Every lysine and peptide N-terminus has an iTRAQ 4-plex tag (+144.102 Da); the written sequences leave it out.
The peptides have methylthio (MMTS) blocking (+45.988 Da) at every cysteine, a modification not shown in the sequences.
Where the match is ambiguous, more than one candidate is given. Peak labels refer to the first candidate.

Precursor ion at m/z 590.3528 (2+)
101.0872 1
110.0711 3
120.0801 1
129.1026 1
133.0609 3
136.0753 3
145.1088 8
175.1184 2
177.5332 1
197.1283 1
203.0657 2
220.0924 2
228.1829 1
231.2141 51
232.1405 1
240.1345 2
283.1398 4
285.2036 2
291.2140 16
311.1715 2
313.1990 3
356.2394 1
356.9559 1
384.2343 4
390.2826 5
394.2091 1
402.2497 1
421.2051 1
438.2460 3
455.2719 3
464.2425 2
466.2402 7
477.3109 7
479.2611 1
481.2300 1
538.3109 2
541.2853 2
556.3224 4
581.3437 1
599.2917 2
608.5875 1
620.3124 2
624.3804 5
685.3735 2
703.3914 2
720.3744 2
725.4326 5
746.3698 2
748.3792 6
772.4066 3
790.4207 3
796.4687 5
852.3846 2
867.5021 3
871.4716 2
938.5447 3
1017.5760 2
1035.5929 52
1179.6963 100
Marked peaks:
| m/z | ion |
|---|---|
| 291.2140 | y1 +K |
| 390.2826 | y2 +V |
| 477.3109 | y3 +S |
| 624.3804 | y4 +F |
| 725.4326 | y5 +T |
| 796.4687 | y6 +A |
| 867.5021 | y7 +A |
| 938.5447 | y8 +A |
| 313.1990 | b2 +PA |
| 384.2343 | b3 +A |
| 455.2719 | b4 +A |
| 556.3224 | b5 +T |
| 703.3914 | b6 +F |
| 790.4207 | b7 +S |
| 538.3109 | b5-H2O |
| 685.3735 | b6-H2O |
| 772.4066 | b7-H2O |
| 871.4716 | b8-H2O |
| 285.2036 | a2 |
| 356.2394 | a3 |
| 581.3437 | precursor-H2O++ |
| 1179.6963 | precursor |
| 120.0801 | imm(F) |
| 145.1088 | tag ion |
Best hit: PAAATFSVK
Certainty: firm, 99%
PTMs: only the fixed ones
Bond coverage: 8 of 8
Observed mass: 1178.691 Da
Order not fixed by the main ion series: none

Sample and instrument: Species listed for the study: Triticum aestivum and Triticum turgidum subsp. durum. Conditions of this sample: material: wholemeal flour (grain); extract: total extractable protein (50% 1-propanol, Tris-HCl, DTT), tryptic peptides; itraq mix: control cultivar (114, 116) and ATI-silenced line (115, 117). The proteins were cleaved with trypsin. The measurements were made on Q Exactive HF.